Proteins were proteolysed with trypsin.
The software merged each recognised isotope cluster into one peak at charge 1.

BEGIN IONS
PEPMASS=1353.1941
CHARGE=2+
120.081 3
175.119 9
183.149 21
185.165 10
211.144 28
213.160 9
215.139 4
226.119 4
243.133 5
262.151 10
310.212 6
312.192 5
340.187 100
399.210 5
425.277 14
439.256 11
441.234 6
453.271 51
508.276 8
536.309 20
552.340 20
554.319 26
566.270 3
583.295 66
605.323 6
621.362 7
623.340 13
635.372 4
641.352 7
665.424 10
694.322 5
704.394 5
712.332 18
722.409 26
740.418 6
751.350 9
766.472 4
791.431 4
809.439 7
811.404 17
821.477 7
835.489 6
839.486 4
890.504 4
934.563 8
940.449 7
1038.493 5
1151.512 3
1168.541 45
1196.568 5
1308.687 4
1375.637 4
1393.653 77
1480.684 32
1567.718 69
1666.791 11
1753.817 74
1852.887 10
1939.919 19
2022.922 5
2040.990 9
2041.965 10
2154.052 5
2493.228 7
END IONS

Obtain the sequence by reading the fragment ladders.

Since the precursor at m/z 1353.1941 has charge 2+, its neutral mass is 2704.374 Da.

The y ions, taken from the C-terminus, build up from water plus a proton (19.018):
y1 175.119: +156.101 = R
y2 262.151: +87.032 = S
y3 399.210: +137.059 = H
y5 583.295: +184.085 = perhaps P + S (order unknown)
y6 712.332: +129.037 = E
y7 811.404: +99.072 = V
y8 940.449: +129.045 = E
y10 1168.541: +228.092 = perhaps D + L/I, or E + V, or M + P, or N + N (order unknown)
y12 1393.653: +225.112 = perhaps P + Q (order unknown)
y13 1480.684: +87.031 = S
y14 1567.718: +87.034 = S
y15 1666.791: +99.073 = V
y16 1753.817: +87.026 = S
y17 1852.887: +99.070 = V
y18 1939.919: +87.032 = S
y20 2154.052: +214.133 = perhaps L/I + T (order unknown)
y 2493.228: +339.176 = a stretch of undetermined residues
From: last y ion; to: whole peptide (MH+); difference: 212.15 = perhaps L/I + V (order unknown)

b series (read from the N-terminus; start 1.007, a proton):
b2 213.160: +212.153 = perhaps L/I + V (order unknown)
b3 310.212: +97.052 = P
b5 552.340: +242.128 = perhaps E + L/I, or K + N (order unknown)
b6 665.424: +113.084 = L/I
b7 766.472: +101.048 = T

Partial sequence: {212.153}P{242.128}LTSVSVSS{225.112}{228.092}EVE{184.085}HSR. Mass does not tell L from I, so L stands for either.

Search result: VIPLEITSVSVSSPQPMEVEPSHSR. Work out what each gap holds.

VI accounts for the 212.153 gap (calc. 212.152).
LE accounts for the 242.128 gap (calc. 242.127).
PQ accounts for the 225.112 gap (calc. 225.111).
PM accounts for the 228.092 gap (calc. 228.093).
PS accounts for the 184.085 gap (calc. 184.085).
Total: 2704.374 Da calculated, 2704.374 Da from the precursor.

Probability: 99%
Explained peaks:
ion	m/z
y1	175.119
y2	262.151
y3	399.210
y5	583.295
y6	712.332
y7	811.404
y8	940.449
y10	1168.541
y12	1393.653
y13	1480.684
y14	1567.718
y15	1666.791
y16	1753.817
y17	1852.887
y18	1939.919
y20	2154.052
y23	2493.228
b2	213.160
b3	310.212
b5	552.340
b6	665.424
b7	766.472
y5-NH3	566.270
y6-H2O	694.322
y10-NH3	1151.512
y12-H2O	1375.637
b8-H2O	835.489
b9-H2O	934.563
a2	185.165
int IP-CO	183.149
int IP	211.144
int IT	215.139
int PQ	226.119
int LE	243.133
int PLE	340.187
int IPLE	453.271
int PLEIT	554.319
int PLEITS	641.352